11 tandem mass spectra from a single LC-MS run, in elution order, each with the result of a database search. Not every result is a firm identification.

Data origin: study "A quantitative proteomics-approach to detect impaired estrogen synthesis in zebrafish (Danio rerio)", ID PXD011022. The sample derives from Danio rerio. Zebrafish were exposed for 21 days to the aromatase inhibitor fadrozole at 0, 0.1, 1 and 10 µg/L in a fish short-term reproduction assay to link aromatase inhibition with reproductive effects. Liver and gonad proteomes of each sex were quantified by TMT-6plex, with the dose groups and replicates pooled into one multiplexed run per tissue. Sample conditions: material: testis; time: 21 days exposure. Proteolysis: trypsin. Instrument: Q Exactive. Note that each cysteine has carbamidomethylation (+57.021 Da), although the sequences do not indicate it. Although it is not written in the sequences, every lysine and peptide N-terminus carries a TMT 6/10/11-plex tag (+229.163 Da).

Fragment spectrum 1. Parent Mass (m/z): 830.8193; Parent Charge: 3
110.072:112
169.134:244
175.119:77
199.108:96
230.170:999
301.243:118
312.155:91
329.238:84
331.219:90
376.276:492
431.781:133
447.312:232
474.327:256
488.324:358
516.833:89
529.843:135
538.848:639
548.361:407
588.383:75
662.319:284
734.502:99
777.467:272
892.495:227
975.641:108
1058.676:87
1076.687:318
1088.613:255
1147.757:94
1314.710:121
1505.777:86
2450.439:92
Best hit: KFAGLTVPEPVDTQTAK selected as M+1 (0.99)
Elemental formula: C105[13C]12H192N23[15N]3O32
Residues the ladder does not order: K1-F2, A3-G4, P8-E9, P10-V11, T13-Q14
Matched peaks: 230.170 tag ion; 538.848 b6^2+; 376.276 y1; 548.361 y3; 488.324 b5^2+; 1076.687 b6; 777.467 y5; 1088.613 y8; 447.312 y2; 892.495 y6; 529.843 b6-H2O^2+; 431.781 b4^2+; 1314.710 y10; 975.641 b5; 734.502 b2; 312.155 internal PVD; 1058.676 b6-H2O; 588.383 b7^2+

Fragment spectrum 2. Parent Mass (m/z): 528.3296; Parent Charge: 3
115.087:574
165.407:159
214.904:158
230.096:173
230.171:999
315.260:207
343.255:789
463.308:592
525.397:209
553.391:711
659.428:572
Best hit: LPLLPCPVSK selected as M+1 (0.85)
Elemental formula: C68[13C]8H130N14[15N]2O17S
Residues the ladder does not order: P2-L3, L4-C6, P7-V8, S9-K10
Matched peaks: 230.171 tag ion; 343.255 b1; 553.391 b3; 463.308 y2; 659.428 y4; 525.397 a3; 315.260 a1

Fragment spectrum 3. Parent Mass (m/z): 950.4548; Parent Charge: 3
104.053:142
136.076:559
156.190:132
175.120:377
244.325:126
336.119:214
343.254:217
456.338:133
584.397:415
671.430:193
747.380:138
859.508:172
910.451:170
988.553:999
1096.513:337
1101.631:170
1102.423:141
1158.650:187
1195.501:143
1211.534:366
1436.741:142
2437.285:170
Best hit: ILQSSTEIGYDAMN(deam)GEYVNMVER (0.90)
Elemental formula: C119[13C]4H194N29[15N]O43S2
Residues the ladder does not order: S5-T6, Y10-D11, A12-M13, G15-E16, V18-E22
Matched peaks: 988.553 b7; 136.076 immonium Y; 584.397 b3; 175.120 y1; 1211.534 y10; 1096.513 y9; 343.254 b1; 336.119 internal GYD; 671.430 b4; 1158.650 b9; 859.508 b6; 1101.631 b8; 910.451 y7; 104.053 immonium M; 1436.741 b11; 747.380 y6; 456.338 b2

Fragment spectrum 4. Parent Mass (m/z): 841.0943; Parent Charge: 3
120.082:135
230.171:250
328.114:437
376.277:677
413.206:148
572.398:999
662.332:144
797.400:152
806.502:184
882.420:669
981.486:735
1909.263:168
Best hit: SSGNSYGVPDDLMYSFPVK (0.90)
Elemental formula: C108[13C]8H175N23[15N]2O35S
Residues the ladder does not order: S1-S5, Y6-G7, P9-Y14, S15-F16, P17-V18
Matched peaks: 572.398 y3; 981.486 b8; 376.277 y1; 882.420 b7; 328.114 internal PDD; 230.171 tag ion; 806.502 y5; 662.332 b5; 120.082 immonium F

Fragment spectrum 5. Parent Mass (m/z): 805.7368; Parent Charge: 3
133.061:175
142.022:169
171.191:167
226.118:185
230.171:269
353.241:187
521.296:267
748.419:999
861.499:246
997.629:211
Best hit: YQLNLPQYPGTECVFQLN selected as M+2 (0.55)
Matched peaks: 748.419 b4; 230.171 tag ion; 521.296 b2; 861.499 b5; 226.118 internal PQ; 133.061 y1

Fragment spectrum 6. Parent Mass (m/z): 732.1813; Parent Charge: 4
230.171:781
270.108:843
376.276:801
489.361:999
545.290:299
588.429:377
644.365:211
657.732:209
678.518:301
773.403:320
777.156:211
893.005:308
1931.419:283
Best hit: WEVEPLKENTVPGDLGLVLK selected as M+2 (0.85)
Elemental formula: C127[13C]12H226N27[15N]3O37
Residues the ladder does not order: W1-E2, P5-L17
Matched peaks: 489.361 y2; 270.108 internal PGD; 376.276 y1; 230.171 tag ion; 588.429 y3; 773.403 b4; 545.290 b2; 644.365 b3

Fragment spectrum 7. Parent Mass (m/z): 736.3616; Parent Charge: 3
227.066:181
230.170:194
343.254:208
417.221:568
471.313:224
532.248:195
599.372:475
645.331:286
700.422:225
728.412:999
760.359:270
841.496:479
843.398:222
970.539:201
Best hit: LQQELEDTLM(ox)DLDNQR selected as M+1 (0.99)
Elemental formula: C88[13C]4H153N24[15N]O35S
Residues the ladder does not order: D7-M10, N14-R16
Matched peaks: 728.412 b4; 417.221 y3; 841.496 b5; 599.372 b3; 645.331 y5; 760.359 y6; 700.422 a4; 471.313 b2; 843.398 y7-CH4SO; 343.254 b1; 970.539 b6; 532.248 y4; 230.170 tag ion

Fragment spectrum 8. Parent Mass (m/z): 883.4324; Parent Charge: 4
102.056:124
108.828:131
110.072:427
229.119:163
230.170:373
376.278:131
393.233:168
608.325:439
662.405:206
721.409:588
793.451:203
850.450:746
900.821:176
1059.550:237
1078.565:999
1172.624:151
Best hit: YNTIELDLMEDGTNYQDLLHEMTGQK selected as M+1 (0.85)
Elemental formula: C147[13C]8H243N35[15N]2O52S2
Residues the ladder does not order: N2-T3, L6-D7, L8-L18, H20-E21, T23-Q25
Matched peaks: 1078.565 b7; 850.450 b5; 721.409 b4; 608.325 b3; 110.072 immonium H; 230.170 tag ion; 1059.550 y7; 662.405 y4; 793.451 y5; 393.233 b1; 229.119 internal LD; 1172.624 y8; 376.278 y1; 102.056 immonium E

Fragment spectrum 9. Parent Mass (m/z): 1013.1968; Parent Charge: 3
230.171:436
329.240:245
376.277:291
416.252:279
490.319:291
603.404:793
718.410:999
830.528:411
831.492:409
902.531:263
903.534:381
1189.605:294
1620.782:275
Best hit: VFNQLAGDDMEVSPTELMNILNK selected as M+1 (0.90)
Elemental formula: C127[13C]8H220N30[15N]2O42S2
Residues the ladder does not order: F2-Q4, G7-D9, M10-M18, N19-I20
Matched peaks: 718.410 b4; 603.404 y3; 230.171 tag ion; 830.528 y5; 831.492 b5; 903.534 b6 13C; 1189.605 b9; 490.319 y2; 376.277 y1; 902.531 b6; 329.240 b1

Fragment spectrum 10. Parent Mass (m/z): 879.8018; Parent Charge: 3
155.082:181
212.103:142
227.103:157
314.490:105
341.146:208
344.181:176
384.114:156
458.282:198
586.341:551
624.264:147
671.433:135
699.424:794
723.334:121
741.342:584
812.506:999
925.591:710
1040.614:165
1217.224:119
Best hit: LDQILLN(deam)GNNITMLIPGGEGPEV (0.85)
Elemental formula: C113[13C]4H194N27[15N]O38S
Residues the ladder does not order: L1-D2, G8-I15, P16-G20, P21-V23
Matched peaks: 812.506 b5; 699.424 b4; 925.591 b6; 741.342 y8; 586.341 b3; 341.146 internal PGGE; 458.282 b2; 155.082 internal PG; 344.181 y3; 1040.614 b7; 227.103 internal PE; 212.103 internal PGG; 671.433 a4; 723.334 y8-H2O

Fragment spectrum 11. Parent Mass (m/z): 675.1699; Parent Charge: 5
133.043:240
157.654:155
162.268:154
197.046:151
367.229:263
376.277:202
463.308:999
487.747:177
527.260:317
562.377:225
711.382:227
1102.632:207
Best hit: HCIAVPTCPAELLRPIHEIATEAVSK selected as M+1 (0.60)
Matched peaks: 463.308 y2; 527.260 b2; 367.229 b1; 133.043 immonium C(cam); 711.382 b4; 562.377 y3; 376.277 y1